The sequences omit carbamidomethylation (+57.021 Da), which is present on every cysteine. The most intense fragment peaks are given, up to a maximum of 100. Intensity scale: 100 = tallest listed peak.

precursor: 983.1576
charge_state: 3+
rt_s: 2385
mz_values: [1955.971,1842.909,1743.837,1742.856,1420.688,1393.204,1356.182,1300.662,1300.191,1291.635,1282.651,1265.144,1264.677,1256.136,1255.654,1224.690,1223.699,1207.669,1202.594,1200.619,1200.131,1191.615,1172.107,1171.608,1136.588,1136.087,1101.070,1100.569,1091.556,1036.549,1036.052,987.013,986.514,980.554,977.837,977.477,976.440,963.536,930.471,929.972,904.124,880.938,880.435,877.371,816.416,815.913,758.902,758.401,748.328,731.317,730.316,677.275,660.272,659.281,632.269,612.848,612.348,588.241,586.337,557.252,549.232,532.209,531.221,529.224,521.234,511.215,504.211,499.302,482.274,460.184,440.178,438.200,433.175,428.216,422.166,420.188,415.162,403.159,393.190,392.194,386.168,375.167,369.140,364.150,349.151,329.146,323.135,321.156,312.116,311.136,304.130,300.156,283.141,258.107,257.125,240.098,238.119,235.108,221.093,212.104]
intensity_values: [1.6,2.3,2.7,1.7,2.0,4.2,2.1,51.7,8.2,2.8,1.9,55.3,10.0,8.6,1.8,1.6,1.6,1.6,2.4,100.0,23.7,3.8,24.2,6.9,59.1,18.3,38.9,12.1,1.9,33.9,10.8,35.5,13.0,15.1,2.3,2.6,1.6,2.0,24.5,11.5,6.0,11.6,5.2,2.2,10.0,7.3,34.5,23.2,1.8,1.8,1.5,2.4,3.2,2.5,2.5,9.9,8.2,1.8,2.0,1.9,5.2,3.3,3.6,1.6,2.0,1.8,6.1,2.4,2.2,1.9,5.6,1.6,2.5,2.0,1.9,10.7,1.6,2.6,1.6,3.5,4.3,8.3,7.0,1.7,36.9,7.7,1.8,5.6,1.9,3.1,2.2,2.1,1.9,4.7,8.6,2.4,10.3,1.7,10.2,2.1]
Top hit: YGQAEGAAEVIVEDYESRPPVTSPVQR (99%)
Precursor error: +5.1 ppm
Matched intensity: 39%
Observed mass: 2946.451 Da
Stretches of unproven order: Y1-G2, Y15-E16, S17-R18, P19-T22, P24-R27
Assignments: b2 at 221.093, AEG-18 internal at 240.098, GQA internal at 257.125, AEG internal at 258.107, AEV internal at 300.156, QAE-18 internal at 311.136, a3 at 321.156, QAE internal at 329.146, b3 at 349.151, GQAE internal at 386.168, a4 at 392.194, b4-17 at 403.159, b4 at 420.188, y4-17 at 482.274, y4 at 499.302, a5 at 521.234, b5-18 at 531.221, b5-17 at 532.209, b5 at 549.232, y5 at 586.337, b6-18 at 588.241, y11^2+ at 612.348, y11^2+ 13C at 612.848, b7-18 at 659.281, b8-18 at 730.316, b8 at 748.328, y13^2+ at 758.401, y13^2+ 13C at 758.902, y14^2+ at 815.913, y14^2+ 13C at 816.416, b9 at 877.371, y15^2+ at 880.435, y16^2+ at 929.972, y16^2+ 13C at 930.471, y9-17 at 963.536, b10 at 976.440, precursor-17^3+ at 977.477, y9 at 980.554, y17^2+ at 986.514, y18^2+ at 1036.052, y19-18^2+ at 1091.556, y19^2+ at 1100.569, y20^2+ at 1136.087, y21^2+ at 1171.608, y11 at 1223.699, y23-17^2+ at 1256.136, y24-17^2+ at 1291.635

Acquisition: Peptides were generated by digestion with trypsin. The peptides were measured on Q Exactive HF.